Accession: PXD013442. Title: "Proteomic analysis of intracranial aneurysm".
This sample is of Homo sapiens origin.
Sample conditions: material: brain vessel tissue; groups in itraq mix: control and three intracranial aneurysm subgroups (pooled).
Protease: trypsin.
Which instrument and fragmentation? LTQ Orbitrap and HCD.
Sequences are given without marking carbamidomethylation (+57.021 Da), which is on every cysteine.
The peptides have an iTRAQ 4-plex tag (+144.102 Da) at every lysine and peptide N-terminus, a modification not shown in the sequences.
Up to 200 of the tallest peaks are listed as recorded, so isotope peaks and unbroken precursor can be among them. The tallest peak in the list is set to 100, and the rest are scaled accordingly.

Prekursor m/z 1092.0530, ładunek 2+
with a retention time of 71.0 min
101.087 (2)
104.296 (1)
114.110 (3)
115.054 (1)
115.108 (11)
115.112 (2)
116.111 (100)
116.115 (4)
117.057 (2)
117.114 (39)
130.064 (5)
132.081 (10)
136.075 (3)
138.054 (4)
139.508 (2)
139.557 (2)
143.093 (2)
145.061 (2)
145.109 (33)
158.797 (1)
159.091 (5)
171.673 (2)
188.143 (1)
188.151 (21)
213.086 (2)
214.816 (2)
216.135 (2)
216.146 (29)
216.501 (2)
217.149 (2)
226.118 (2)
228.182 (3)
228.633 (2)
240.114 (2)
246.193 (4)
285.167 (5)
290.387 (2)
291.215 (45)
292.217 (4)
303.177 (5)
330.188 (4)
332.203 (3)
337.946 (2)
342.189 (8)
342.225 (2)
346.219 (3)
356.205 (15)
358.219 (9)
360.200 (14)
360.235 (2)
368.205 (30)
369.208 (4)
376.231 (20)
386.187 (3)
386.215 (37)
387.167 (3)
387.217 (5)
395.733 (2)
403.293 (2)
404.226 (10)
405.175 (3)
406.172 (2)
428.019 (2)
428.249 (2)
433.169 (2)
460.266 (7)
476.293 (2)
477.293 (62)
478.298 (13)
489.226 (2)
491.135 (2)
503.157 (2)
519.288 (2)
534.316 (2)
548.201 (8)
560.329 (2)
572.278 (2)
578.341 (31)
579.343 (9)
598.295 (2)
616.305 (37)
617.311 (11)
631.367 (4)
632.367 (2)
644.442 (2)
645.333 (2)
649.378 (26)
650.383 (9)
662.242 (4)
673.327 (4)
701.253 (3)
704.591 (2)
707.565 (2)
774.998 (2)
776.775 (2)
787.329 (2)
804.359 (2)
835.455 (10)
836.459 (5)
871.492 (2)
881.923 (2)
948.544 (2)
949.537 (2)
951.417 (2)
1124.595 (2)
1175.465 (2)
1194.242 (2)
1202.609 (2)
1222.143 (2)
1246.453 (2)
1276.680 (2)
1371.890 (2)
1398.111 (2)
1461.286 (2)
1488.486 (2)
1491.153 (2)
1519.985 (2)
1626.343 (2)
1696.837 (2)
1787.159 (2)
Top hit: ASTPN(+0.98)GYDNGIIWATWK (prob. 0.98)
Mods: deamidation on N5 | Elemental formula: C95[13C]6H147N23[15N]2O29 | Theoretical neutral mass: 2182.0939 Da | Precursor error: -1.1 ppm | Cleavages seen: 12 of 16 | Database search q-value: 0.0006 | From protein: Fibrinogen gamma chain (FGG, P02679) | Precursor neutral mass: 2182.091 Da
Identified fragments: tag reporter = 114.110 | tag reporter = 115.108 | tag reporter = 115.112 | tag reporter = 116.111 | tag reporter = 116.115 | tag reporter = 117.114 | imm(Y) = 136.075 | whole tag = 145.109 | imm(W) = 159.091 | a1 = 188.151 | PN(+0.98) internal = 213.086 | b1 = 216.146 | b1 M+1 = 217.149 | b2-18 = 285.167 | y1 = 291.215 | y1 M+1 = 292.217 | b2 = 303.177 | a3 = 376.231 | b3-18 = 386.215 | b3-18 M+1 = 387.217 | b3 = 404.226 | PN(+0.98)GY internal = 433.169 | y2-17 = 460.266 | y2 = 477.293 | y2 M+1 = 478.298 | PN(+0.98)GYD internal = 548.201 | y3-18 = 560.329 | y3 = 578.341 | y3 M+1 = 579.343 | b5-18 = 598.295 | b5 = 616.305 | b5 M+1 = 617.311 | y4-18 = 631.367 | y4-18 M+1 = 632.367 | a6 = 645.333 | y4 = 649.378 | y4 M+1 = 650.383 | PN(+0.98)GYDN internal = 662.242 | b6 = 673.327 | y5 = 835.455 | y5 M+1 = 836.459 | y14-17^2+ = 881.923 | y6 = 948.544 | b8 = 951.417